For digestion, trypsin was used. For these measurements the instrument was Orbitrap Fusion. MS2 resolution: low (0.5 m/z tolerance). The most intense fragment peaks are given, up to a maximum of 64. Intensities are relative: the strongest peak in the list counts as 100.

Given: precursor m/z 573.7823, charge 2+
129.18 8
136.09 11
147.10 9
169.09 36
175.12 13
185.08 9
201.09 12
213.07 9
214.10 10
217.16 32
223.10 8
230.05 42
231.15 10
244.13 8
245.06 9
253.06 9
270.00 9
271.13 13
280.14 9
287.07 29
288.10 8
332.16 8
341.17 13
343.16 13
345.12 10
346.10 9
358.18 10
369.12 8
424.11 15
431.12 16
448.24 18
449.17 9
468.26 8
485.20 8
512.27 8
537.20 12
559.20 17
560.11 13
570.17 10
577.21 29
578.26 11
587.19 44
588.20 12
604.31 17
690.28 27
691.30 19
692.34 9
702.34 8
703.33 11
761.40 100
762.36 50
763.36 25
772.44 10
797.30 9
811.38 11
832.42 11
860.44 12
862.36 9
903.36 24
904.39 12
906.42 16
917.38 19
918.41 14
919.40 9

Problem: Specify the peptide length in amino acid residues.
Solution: 10 residues long.

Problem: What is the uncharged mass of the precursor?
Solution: Taking the proton mass 1.00728 off the m/z and then multiplying by 2 gives 1145.550 Da.

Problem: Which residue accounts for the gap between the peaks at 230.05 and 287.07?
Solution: Between the peaks lies a gap of 57.02, matching glycine (G), for which the residue mass is 57.02.

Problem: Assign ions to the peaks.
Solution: {"y1 +R": 175.12, "y3 +C[Carbamidomethyl]L": 448.24, "y4 +E": 577.21, "y5 +I": 690.28, "y6 +A": 761.40, "y7 +V": 860.44, "y8 +G": 917.38, "b2 +ND": 230.05, "b3 +G": 287.07, "b6 +VAI": 570.17, "y2-NH3": 271.13, "y4-H2O": 559.20, "b2-NH3": 213.07, "b3-NH3": 270.00, "b4-NH3": 369.12, "a4": 358.18, "y4 isotope": 578.26, "y6 isotope": 762.36, "y8 isotope": 918.41}

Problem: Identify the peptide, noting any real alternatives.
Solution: {"NDGVAIEC[Carbamidomethyl]LR": "99%"}

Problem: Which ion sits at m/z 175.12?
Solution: The ion at m/z 175.12 is y1, corresponding to the last residue (R), charge 1+.

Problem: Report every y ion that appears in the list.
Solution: y1, y3, y4, y5, y6, y7 and y8.

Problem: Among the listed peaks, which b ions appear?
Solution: b2, b3 and b6.

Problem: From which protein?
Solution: AAA+ ATPase domain-containing protein (Tery_4062, Q10XF0), residues 47 to 56.